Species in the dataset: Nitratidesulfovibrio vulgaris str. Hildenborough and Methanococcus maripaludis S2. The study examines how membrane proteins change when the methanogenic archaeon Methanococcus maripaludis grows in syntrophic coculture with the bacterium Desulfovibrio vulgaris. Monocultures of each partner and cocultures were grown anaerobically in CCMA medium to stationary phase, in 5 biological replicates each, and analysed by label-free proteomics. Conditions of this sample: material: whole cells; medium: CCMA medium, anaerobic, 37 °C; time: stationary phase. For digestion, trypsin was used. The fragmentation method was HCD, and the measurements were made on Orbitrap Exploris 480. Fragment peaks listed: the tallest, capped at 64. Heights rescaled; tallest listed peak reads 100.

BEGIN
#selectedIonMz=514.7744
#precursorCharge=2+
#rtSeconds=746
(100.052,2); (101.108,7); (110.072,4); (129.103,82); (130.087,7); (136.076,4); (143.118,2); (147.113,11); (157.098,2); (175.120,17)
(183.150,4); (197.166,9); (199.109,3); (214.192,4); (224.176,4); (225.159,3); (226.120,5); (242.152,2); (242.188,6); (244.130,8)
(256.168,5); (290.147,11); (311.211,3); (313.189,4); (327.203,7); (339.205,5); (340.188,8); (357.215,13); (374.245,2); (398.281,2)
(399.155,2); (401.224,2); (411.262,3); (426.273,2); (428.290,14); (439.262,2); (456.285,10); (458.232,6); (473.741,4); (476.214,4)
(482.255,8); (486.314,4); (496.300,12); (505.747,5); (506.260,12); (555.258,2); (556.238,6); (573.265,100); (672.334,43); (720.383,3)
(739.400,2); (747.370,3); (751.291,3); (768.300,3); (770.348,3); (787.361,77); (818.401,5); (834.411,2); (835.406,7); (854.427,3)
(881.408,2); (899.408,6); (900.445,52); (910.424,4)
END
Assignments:
y1: 175.12
y2: 290.15
y4: 476.21
y5: 573.27
y6: 672.33
y7: 787.36
y8: 900.45
b2: 242.19
b3: 357.22
b4: 456.29
b7: 739.40
b8: 854.43
y5-H2O: 555.26
y5-NH3: 556.24
b2-H2O: 224.18
b2-NH3: 225.16
b3-H2O: 339.21
b3-NH3: 340.19
b4-NH3: 439.26
a1: 101.11
a2: 214.19
a4: 428.29
prec-NH3²⁺: 506.26
internal PGED: 399.16
ID: KLDVPGEDR
Estimated confidence: secure
Alternative assignments: none
Modifications: none
Chemical formula: C43H73N13O16
Bonds covered: 7 of 8
Protein: AhpF family protein/thioredoxin reductase (DVU_0283, Q72FD1)
Protein's organism: Nitratidesulfovibrio vulgaris
Neutral mass: 1027.534 Da
Residues the ladder does not order: G6-E7